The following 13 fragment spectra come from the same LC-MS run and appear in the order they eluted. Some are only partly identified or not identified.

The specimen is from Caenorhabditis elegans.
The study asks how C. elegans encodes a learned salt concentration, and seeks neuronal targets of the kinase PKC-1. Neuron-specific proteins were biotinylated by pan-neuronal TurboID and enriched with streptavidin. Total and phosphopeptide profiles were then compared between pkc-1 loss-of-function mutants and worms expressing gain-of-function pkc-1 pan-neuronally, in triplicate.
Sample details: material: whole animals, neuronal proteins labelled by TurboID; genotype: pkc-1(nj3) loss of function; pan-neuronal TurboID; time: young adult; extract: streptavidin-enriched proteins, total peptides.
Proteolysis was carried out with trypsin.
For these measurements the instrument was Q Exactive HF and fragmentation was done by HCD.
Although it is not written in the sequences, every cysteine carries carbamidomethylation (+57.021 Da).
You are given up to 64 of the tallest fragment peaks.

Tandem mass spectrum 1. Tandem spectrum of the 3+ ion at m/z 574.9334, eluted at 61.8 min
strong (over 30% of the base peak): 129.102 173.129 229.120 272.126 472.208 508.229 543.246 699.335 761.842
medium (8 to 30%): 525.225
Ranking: not identified

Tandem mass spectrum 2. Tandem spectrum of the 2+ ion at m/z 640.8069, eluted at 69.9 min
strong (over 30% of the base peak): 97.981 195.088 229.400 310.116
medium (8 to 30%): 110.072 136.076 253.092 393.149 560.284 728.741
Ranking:
* DGHPGEKGVCPK (tentative, 60%)
Fragment assignments: 560.28 y5, 310.12 b3, 110.07 immonium H

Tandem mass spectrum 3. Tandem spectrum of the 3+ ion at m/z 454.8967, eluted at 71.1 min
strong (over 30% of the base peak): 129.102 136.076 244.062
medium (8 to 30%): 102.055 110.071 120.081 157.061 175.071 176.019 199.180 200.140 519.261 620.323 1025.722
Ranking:
* KKNAQSGCVENK (tentative, 40%)
Fragment assignments: 129.10 b2(2+), 102.06 immonium E

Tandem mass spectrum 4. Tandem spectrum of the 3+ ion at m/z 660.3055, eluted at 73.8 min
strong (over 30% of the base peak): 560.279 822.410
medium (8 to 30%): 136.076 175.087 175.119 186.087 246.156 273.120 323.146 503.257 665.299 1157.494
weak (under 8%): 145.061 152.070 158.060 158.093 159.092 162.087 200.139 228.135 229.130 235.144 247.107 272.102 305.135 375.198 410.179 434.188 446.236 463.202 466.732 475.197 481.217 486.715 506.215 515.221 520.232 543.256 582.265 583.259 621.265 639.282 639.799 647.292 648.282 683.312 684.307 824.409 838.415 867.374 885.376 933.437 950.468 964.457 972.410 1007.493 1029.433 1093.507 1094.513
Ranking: no confident match

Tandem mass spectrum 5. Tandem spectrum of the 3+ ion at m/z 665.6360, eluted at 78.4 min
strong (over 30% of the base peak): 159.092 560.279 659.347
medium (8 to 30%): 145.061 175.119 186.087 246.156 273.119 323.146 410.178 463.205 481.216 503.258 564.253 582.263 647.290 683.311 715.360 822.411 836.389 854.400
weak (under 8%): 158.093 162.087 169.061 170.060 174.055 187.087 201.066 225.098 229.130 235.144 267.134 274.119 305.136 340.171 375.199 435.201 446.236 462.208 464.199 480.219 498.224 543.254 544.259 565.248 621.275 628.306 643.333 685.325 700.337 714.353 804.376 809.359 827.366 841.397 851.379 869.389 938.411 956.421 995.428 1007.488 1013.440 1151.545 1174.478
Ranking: no peptide assigned

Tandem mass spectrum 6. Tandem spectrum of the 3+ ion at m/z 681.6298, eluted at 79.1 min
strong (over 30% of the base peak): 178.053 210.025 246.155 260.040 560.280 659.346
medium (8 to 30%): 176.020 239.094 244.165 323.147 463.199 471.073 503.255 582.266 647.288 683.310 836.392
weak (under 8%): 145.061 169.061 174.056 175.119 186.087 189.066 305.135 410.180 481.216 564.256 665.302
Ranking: unassigned

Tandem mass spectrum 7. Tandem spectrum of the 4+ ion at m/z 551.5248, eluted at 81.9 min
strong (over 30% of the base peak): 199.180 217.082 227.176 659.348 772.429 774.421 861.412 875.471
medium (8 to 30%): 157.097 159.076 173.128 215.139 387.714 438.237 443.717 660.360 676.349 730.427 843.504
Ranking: no reliable match

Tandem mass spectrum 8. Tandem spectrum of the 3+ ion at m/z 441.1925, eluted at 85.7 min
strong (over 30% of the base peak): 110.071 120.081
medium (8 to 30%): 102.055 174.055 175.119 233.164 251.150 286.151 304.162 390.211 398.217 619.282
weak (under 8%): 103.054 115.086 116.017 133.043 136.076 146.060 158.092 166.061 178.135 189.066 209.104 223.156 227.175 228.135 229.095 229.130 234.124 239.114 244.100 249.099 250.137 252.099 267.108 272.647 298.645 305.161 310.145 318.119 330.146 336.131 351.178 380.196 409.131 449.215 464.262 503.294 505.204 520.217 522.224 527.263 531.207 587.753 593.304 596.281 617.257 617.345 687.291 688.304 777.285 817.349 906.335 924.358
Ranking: none found

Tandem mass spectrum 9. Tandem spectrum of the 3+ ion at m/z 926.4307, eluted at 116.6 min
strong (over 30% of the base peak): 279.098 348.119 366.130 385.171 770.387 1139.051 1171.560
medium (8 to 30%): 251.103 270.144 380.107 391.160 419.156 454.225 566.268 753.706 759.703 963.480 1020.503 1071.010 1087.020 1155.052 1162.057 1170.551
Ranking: not identified

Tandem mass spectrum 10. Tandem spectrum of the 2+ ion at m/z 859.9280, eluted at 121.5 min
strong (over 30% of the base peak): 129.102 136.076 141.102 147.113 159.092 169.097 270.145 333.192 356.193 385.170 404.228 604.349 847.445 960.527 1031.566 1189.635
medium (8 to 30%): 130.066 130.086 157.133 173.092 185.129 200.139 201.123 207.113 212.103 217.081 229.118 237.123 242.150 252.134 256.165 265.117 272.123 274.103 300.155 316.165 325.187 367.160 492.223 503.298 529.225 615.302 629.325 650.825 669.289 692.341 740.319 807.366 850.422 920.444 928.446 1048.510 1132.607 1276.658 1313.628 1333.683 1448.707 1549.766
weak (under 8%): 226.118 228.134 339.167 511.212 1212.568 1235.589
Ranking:
* IAADICYSFTVSIMK (tentative, 40%)
Fragment assignments: 147.11 y1, 1235.59 y10, 185.13 b2, 256.17 b3, 807.37 b7, 129.10 y1-18, 130.09 y1-17, 404.23 y7-18(2+), 157.13 a2, 136.08 immonium Y
Likely co-fragmented peptide: NLQIAQGTPGGLITYGAIDTVNCAK, 3+, precursor 859.11. Ions: 228.13 b2, 356.19 b3, 492.22 y4, 692.34 y6, 920.44 y8, 1048.51 y10

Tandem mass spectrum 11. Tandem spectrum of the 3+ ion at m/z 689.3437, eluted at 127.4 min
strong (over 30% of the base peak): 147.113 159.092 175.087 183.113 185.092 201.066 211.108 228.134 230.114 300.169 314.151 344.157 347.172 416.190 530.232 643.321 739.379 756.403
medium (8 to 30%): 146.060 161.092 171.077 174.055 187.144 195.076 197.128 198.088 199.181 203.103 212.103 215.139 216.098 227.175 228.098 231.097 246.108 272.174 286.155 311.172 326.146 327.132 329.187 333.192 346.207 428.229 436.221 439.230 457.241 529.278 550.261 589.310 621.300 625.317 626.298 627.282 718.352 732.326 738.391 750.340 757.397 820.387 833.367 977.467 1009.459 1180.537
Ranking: unassigned

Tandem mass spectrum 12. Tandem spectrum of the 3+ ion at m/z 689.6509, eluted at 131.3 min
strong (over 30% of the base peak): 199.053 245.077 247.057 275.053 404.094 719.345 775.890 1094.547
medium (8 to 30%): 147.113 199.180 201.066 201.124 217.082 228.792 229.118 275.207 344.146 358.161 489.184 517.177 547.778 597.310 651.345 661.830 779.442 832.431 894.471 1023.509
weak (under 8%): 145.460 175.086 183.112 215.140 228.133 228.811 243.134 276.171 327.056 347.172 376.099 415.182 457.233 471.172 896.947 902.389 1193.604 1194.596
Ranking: not identified

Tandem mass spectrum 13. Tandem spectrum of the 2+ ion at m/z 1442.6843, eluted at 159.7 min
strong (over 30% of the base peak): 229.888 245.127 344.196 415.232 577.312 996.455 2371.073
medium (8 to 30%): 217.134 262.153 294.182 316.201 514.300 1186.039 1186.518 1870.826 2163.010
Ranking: not identified